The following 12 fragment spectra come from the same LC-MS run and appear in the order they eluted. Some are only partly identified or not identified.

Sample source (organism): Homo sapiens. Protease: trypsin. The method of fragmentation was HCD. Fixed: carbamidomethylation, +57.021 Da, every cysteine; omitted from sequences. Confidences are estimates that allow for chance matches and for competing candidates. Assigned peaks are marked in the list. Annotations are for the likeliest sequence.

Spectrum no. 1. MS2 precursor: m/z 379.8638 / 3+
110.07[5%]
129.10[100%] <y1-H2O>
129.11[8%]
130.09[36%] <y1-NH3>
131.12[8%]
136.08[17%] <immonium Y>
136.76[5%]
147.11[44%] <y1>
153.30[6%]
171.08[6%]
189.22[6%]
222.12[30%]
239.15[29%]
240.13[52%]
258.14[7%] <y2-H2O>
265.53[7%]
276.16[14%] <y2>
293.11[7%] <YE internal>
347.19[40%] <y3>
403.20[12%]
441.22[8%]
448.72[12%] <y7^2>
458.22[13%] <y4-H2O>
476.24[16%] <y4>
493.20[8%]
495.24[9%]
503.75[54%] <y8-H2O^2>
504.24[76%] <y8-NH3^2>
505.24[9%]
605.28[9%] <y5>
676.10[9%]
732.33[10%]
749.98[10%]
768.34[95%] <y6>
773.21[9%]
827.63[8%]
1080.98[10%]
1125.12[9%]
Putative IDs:
1. IQKYEEAEK	99%
Modified residues: none; Elemental formula: C50H80N12O18; Precursor mass error: -1.6 ppm

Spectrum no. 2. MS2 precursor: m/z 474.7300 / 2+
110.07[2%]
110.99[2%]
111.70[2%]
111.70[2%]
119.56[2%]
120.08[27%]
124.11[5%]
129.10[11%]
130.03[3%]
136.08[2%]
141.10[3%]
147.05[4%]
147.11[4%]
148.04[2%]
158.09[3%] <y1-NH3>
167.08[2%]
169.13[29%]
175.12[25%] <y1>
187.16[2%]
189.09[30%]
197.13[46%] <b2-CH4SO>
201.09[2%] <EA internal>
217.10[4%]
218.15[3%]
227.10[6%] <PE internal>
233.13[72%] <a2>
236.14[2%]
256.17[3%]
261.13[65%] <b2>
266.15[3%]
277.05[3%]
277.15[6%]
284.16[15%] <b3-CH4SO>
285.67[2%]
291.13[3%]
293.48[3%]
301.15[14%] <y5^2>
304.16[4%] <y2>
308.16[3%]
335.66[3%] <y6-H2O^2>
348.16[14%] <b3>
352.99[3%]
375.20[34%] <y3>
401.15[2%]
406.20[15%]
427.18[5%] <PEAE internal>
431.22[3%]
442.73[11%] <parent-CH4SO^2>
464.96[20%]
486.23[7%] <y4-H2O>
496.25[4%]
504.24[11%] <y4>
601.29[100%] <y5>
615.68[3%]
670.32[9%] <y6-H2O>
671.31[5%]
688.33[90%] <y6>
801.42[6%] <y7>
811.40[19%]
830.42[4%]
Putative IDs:
1. M(ox)LSPEAER	90%
Modified residues: oxidation on M1; Elemental formula: C38H65N11O15S; Precursor mass error: +7.6 ppm

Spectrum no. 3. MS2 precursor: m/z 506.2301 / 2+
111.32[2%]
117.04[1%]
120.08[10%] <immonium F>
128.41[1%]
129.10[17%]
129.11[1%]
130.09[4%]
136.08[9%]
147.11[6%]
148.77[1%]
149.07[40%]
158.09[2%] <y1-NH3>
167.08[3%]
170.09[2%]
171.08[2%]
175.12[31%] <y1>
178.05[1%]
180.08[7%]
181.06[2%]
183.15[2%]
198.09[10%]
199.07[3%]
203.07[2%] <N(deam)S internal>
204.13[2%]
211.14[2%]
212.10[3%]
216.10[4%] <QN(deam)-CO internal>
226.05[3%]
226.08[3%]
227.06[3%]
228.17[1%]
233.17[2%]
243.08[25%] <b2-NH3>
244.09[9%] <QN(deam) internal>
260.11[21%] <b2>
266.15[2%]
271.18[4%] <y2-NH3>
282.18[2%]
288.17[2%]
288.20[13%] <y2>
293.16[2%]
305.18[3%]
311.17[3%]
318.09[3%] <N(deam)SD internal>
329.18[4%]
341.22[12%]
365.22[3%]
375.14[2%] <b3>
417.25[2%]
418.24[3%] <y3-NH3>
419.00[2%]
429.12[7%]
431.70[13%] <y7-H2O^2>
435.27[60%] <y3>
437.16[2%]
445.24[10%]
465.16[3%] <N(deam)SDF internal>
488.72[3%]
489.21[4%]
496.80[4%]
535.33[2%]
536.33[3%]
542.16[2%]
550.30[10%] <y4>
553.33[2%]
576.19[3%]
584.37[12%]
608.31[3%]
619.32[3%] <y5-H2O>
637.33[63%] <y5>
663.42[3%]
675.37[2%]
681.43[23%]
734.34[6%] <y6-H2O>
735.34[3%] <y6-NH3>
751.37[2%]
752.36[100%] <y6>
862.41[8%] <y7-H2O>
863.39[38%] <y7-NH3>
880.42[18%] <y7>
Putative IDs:
1. MQN(deam)SDFLR	99%
Modified residues: deamidation on N3; Elemental formula: C42H66N12O15S; Precursor mass error: -3.4 ppm

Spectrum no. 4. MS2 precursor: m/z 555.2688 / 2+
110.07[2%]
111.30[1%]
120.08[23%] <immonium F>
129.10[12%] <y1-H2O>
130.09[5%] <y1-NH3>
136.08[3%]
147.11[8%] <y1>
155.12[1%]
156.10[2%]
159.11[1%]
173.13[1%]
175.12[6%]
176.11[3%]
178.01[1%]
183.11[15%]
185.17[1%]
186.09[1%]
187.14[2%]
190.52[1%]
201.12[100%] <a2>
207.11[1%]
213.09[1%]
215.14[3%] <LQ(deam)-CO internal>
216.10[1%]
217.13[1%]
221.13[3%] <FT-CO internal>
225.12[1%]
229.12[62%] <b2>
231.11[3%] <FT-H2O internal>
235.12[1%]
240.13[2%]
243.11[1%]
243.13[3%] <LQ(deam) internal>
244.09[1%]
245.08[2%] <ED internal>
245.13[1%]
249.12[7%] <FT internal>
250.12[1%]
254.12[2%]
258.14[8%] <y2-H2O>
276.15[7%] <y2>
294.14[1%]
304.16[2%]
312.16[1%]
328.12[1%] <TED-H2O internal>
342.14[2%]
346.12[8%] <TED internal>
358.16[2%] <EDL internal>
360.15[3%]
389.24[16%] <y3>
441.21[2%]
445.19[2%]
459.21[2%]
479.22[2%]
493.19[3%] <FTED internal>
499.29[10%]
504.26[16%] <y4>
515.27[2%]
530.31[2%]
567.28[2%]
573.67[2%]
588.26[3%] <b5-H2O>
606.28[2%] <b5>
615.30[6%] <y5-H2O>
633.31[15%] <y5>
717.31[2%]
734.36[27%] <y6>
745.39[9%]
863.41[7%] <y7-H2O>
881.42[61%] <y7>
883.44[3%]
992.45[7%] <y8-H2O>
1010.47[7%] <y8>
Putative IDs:
1. VEFTEDLQ(deam)K	99%
Modified residues: deamidation on Q8; Elemental formula: C49H76N10O19; Precursor mass error: -5.2 ppm

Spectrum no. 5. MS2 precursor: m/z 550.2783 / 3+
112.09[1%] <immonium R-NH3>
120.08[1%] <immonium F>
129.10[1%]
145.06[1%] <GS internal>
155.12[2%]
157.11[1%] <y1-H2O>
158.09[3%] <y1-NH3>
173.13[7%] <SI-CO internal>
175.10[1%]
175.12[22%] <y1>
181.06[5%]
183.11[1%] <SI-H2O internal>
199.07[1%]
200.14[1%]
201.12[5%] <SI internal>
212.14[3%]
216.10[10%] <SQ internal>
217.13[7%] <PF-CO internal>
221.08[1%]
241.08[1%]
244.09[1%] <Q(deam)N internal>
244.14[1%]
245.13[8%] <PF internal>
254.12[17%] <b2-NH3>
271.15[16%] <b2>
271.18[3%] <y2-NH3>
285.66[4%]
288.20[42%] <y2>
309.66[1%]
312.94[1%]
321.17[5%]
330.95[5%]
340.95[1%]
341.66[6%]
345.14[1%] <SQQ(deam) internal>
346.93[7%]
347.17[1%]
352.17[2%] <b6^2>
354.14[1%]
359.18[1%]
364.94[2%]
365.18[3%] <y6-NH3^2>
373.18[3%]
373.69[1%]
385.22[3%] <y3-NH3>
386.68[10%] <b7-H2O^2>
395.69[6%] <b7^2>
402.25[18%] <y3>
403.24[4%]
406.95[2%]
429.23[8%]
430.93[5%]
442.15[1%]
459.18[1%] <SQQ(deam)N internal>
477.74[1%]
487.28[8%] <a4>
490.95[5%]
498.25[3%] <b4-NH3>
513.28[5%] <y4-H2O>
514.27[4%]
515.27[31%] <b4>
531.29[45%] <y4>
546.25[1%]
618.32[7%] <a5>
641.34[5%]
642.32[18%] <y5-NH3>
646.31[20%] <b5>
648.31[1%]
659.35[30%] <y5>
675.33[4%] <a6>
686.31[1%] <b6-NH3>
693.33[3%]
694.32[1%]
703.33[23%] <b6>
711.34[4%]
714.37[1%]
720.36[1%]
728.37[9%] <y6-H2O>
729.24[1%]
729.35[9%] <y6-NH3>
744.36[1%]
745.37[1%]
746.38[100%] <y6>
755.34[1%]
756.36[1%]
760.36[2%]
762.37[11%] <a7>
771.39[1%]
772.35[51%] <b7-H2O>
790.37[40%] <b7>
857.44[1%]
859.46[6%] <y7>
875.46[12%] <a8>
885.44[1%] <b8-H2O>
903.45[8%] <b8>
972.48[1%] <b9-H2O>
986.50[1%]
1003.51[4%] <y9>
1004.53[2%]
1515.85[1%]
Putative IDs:
1. NRPFMGSISQQ(deam)NIR	55%
2. NRPFMGSISQQN(deam)IR	40%
The fragments leave the site open.

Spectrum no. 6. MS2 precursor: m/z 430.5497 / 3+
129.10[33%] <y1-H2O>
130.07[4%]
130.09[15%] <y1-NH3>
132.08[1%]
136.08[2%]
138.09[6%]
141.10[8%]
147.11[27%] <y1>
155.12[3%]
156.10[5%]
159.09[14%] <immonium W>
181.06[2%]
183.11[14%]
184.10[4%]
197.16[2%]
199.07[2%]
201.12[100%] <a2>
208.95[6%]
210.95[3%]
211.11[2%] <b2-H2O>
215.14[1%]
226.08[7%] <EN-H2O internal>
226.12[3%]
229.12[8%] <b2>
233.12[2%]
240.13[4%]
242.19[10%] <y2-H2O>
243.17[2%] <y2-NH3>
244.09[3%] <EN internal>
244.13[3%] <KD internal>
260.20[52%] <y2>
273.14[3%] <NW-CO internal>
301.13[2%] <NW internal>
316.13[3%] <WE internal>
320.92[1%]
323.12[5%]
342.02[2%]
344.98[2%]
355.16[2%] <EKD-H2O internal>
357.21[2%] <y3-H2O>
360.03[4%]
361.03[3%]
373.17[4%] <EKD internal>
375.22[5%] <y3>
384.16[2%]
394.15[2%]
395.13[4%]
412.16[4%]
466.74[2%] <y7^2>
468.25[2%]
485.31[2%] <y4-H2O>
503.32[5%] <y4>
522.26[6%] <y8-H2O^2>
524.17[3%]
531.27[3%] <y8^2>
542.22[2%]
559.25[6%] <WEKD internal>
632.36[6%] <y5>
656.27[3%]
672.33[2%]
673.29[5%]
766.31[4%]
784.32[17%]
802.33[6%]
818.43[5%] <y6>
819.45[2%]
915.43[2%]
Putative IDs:
1. DLENWEKDIK	99%
Modified residues: none; Elemental formula: C57H88N14O20; Precursor mass error: -2.1 ppm

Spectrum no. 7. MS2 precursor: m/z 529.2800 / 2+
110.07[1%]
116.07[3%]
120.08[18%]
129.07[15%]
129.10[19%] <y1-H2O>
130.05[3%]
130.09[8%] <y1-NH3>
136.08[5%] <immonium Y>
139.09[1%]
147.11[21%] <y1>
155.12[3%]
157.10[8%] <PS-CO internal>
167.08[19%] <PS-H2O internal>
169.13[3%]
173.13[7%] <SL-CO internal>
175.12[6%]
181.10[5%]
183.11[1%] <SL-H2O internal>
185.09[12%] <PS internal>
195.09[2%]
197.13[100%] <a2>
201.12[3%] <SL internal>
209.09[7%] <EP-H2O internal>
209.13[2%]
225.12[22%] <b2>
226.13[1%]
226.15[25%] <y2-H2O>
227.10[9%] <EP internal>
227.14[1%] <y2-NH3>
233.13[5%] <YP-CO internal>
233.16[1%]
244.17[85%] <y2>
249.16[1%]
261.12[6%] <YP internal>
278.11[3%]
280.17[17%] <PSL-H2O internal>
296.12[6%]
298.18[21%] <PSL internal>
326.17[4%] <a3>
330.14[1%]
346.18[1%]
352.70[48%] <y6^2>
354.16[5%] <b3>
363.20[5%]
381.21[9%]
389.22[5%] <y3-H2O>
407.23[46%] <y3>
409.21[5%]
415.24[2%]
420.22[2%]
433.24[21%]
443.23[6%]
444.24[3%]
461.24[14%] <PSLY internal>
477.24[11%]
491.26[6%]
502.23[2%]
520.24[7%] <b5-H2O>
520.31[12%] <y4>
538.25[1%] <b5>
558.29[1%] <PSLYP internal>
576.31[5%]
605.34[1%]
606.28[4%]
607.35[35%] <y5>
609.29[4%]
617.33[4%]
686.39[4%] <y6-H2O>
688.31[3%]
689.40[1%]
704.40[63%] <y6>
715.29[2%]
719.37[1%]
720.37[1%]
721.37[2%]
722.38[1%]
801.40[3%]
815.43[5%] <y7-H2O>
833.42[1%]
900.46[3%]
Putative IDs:
1. (pyro)-QIEPSLYPK	99%
Modified residues: cyclisation to pyroglutamate on the N-terminus; Elemental formula: C50H76N10O15; Precursor mass error: -3.5 ppm

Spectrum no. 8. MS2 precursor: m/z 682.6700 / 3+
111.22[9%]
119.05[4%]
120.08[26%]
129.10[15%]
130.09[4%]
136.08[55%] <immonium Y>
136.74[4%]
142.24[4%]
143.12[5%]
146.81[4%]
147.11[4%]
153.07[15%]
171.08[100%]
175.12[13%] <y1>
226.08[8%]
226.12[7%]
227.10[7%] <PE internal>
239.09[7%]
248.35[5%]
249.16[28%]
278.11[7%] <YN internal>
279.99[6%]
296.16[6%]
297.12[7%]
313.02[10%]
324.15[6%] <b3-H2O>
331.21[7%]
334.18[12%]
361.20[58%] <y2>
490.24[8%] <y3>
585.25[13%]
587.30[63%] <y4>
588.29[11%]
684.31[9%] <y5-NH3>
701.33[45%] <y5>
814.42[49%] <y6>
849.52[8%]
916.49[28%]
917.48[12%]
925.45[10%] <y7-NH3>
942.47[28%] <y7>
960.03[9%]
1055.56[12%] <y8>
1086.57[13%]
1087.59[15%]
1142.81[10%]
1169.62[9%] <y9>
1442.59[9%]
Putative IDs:
1. (ac)-EGLEDKYNLQLNPEWR	99%
Modified residues: acetylation on the N-terminus; Elemental formula: C91H136N24O30; Precursor mass error: +1.3 ppm

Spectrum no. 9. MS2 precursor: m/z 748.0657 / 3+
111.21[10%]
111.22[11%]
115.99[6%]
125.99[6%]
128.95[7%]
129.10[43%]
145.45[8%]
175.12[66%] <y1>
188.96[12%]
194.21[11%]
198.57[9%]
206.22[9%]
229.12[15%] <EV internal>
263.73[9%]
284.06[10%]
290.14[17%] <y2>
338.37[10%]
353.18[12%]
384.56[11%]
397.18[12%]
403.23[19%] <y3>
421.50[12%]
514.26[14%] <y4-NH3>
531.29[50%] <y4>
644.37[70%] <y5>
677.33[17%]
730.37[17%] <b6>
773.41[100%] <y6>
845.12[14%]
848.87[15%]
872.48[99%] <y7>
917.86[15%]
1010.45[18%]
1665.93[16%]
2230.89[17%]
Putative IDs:
1. IKEETEIIEGEVVEIQIDR	85%
Modified residues: none; Elemental formula: C97H164N24O36; Precursor mass error: +0.6 ppm

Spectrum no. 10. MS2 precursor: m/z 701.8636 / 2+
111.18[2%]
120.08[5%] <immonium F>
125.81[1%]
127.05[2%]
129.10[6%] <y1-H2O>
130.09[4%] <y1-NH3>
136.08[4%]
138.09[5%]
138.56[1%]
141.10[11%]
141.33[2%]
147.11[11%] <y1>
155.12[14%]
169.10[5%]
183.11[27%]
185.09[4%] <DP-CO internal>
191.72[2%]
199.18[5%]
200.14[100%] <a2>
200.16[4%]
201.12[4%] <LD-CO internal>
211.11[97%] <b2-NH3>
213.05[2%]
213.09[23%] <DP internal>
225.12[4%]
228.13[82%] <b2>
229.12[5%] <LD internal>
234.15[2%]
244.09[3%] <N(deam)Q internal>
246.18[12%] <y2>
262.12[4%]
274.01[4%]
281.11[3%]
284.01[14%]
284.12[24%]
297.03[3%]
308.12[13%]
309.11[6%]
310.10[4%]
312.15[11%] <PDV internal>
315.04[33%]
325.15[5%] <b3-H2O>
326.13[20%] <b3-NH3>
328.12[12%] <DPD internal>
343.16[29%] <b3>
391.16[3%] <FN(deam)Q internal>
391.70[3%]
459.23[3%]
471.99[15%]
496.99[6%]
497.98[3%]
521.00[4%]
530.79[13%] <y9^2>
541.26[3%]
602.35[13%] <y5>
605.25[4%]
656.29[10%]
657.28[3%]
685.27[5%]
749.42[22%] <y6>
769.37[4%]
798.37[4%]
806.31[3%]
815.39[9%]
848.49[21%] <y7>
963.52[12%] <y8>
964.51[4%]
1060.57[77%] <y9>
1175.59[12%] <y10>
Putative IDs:
1. NLDPDVFN(deam)QIVK	55%
2. NLDPDVFNQ(deam)IVK	45%
The fragments leave the site open.

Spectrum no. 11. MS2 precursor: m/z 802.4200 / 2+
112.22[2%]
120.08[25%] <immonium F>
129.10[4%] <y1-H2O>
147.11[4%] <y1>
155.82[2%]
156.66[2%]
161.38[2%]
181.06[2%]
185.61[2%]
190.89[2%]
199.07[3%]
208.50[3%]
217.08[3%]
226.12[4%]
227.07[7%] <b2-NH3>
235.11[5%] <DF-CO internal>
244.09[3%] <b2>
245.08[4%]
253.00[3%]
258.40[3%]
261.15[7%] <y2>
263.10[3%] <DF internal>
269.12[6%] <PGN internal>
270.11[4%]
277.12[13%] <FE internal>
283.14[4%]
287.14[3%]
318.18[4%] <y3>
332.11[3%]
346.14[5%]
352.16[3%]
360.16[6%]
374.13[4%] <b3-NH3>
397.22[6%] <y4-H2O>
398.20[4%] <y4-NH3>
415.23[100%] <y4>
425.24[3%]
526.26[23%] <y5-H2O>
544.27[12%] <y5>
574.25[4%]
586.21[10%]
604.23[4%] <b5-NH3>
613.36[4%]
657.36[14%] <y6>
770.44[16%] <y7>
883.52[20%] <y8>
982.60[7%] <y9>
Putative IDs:
1. QDFETVLLLEPGNK picked at isotope +1	80%
2. Q(deam)DFETVLLLEPGNK	10%
A deamidated peptide is hard to tell from a heavier isotope of the unmodified one.

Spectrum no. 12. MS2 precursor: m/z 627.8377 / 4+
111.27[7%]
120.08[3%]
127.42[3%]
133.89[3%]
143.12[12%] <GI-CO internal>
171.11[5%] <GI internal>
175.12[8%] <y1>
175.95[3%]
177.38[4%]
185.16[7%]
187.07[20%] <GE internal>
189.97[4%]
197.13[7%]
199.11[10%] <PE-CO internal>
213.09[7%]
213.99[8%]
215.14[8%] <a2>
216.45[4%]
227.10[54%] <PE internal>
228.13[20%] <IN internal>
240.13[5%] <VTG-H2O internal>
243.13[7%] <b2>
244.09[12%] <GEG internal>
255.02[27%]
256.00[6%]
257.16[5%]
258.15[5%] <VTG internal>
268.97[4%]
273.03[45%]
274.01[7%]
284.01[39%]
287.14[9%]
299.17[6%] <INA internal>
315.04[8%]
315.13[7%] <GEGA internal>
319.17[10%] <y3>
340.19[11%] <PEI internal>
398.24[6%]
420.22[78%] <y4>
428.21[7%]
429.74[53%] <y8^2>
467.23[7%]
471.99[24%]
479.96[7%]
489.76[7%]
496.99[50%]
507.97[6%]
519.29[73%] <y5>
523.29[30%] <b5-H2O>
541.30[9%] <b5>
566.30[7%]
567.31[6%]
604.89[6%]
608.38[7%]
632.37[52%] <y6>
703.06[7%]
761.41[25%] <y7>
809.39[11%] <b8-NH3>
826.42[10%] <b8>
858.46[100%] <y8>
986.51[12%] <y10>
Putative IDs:
1. EIINAIDGIGGLGIGEGAPEIVTGSR	90%
Modified residues: none; Elemental formula: C108H182N30O38; Precursor mass error: -0.6 ppm